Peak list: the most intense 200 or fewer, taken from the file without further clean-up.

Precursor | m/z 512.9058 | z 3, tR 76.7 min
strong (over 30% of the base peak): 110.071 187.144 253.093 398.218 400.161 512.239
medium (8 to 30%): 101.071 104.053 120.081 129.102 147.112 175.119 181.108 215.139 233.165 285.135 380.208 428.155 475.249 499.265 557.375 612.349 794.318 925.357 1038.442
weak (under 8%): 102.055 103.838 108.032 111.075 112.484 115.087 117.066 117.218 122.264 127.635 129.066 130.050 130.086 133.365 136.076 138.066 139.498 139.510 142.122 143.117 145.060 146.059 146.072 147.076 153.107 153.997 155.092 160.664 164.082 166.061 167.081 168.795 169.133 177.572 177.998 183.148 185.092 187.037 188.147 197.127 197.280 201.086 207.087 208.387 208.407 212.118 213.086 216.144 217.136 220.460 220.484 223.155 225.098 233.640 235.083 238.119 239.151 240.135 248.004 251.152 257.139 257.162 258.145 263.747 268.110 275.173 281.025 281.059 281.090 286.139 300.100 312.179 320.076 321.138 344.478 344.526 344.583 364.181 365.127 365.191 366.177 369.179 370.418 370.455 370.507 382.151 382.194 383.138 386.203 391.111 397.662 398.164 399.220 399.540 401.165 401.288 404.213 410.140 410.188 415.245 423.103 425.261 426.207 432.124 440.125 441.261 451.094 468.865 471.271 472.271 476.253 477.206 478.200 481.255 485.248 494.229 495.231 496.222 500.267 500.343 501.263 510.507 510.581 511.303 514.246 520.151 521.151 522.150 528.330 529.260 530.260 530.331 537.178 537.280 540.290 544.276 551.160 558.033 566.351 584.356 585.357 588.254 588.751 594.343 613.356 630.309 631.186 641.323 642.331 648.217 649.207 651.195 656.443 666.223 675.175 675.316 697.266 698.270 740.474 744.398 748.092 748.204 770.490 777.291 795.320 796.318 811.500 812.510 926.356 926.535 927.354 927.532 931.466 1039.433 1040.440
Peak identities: immonium Q 101.071; immonium E 102.055; immonium M 104.053; immonium H 110.071; immonium H M+1 111.075; immonium F 120.081; y1-H2O 129.102; y1-NH3 130.086; y1 147.112; a2 187.144; a2 M+1 188.147; b2-H2O 197.127; int(AE) 201.086; b2 215.139; b2 M+1 216.144; int(HL-CO) 223.155; int(HL) 251.152; int(FH-CO) 257.139; y2-H2O 257.162; y2-NH3 258.145; y2 275.173; int(FH) 285.135; int(FH) M+1 286.139; int(PC[Cysteinyl]) 320.076; y3-H2O 386.203; int(PC[Cysteinyl]A) 391.111; y6 2+ 397.662; y6 2+ M+1 398.164; int(IFH) 398.218; int(IFH) M+1 399.220; y3 404.213; int(C[Cysteinyl]AE) 423.103; a4 471.271; a4 M+1 472.271; y4 475.249; y4 M+1 476.253; b4-H2O 481.255; b4 499.265; b4 M+1 500.267; int(IFHL) 511.303; int(PC[Cysteinyl]AE) 520.151; int(PC[Cysteinyl]AE) M+1 521.151; int(MPC[Cysteinyl]A) 522.150; int(FHLM) 529.260; int(FHLM) M+1 530.260; int(C[Cysteinyl]AEQ) 551.160; a5 584.356; a5 M+1 585.357; y9 2+ 588.254; y9 2+ M+1 588.751; b5-H2O 594.343; b5 612.349; b5 M+1 613.356; y5 697.266; y5 M+1 698.270; y6-NH3 777.291; y6 794.318; y6 M+1 795.320; y6 M+2 796.318; y7 925.357; y7 M+1 926.356; y7 M+2 927.354; y8 1038.442
Best hit: TIFHLMPC[Cysteinyl]AEQK, probability 90%
Chemical formula: C66H105N17O19S3
Error: +1.4 ppm
Intensity explained: 52%
Bonds covered: 10 of 11
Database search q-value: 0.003
Source protein: CDP-diacylglycerol--serine O-phosphatidyltransferase PssA (pssA, P23830)
Position in protein: 255-266
Measured neutral mass: 1535.696 Da

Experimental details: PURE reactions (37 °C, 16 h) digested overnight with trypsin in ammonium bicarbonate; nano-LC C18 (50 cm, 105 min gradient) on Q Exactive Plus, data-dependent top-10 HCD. Recorded for this sample: material: cell-free expression reaction (PURE system); time: 16 h at 37 °C; extract: tryptic digest. Peptides were generated by digestion with trypsin.